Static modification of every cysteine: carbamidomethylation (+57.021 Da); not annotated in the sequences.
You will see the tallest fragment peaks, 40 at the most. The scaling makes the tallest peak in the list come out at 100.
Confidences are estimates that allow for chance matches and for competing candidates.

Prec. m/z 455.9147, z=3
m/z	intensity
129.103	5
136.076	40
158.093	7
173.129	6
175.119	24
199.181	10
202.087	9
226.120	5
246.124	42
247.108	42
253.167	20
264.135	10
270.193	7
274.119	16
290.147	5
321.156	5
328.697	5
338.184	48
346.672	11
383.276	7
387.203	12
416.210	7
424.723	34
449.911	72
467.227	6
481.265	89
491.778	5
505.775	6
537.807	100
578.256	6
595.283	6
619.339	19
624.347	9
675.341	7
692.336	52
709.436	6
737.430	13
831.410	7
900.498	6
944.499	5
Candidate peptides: {"QYLLRPQEYR": "firm, 99%"}
Calculated mass: 1364.7201 Da | Explained intensity: 77% | Bonds covered: 9 of 9 | Source protein: Gamma-crystallin C (CRYGC, P07315) | Location: 143-152 | Organism: Homo sapiens | Observed mass: 1364.722 Da | Order not fixed by the main ion series: none
Peak labels:
129.103	5	unknown
136.076	40	imm(Y)
158.093	7	y1-NH3
173.129	6	unknown
175.119	24	y1
199.181	10	unknown
202.087	9	unknown
226.120	5	int PQ
246.124	42	unknown
247.108	42	unknown
253.167	20	unknown
264.135	10	a2
270.193	7	int LR
274.119	16	b2-H2O
290.147	5	unknown
321.156	5	y2-NH3
328.697	5	b5-H2O^2
338.184	48	y2
346.672	11	y5^2
383.276	7	int LLR
387.203	12	b3-H2O
416.210	7	y6-NH3^2
424.723	34	y6^2
449.911	72	parent-H2O^3
467.227	6	y3
481.265	89	y7^2
491.778	5	unknown
505.775	6	b8-H2O^2
537.807	100	y8^2
578.256	6	y4-NH3
595.283	6	y4
619.339	19	y9^2
624.347	9	unknown
675.341	7	unknown
692.336	52	y5
709.436	6	unknown
737.430	13	unknown
831.410	7	y6-NH3
900.498	6	unknown
944.499	5	y7-NH3

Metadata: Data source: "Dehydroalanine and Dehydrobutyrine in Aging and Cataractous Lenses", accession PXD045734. Species of origin: Homo sapiens. Experimental condition: material: lens fiber cells; extract: urea-insoluble fraction. Peptides were generated by digestion with trypsin. Fragment spectra were generated by HCD and measured on Q Exactive.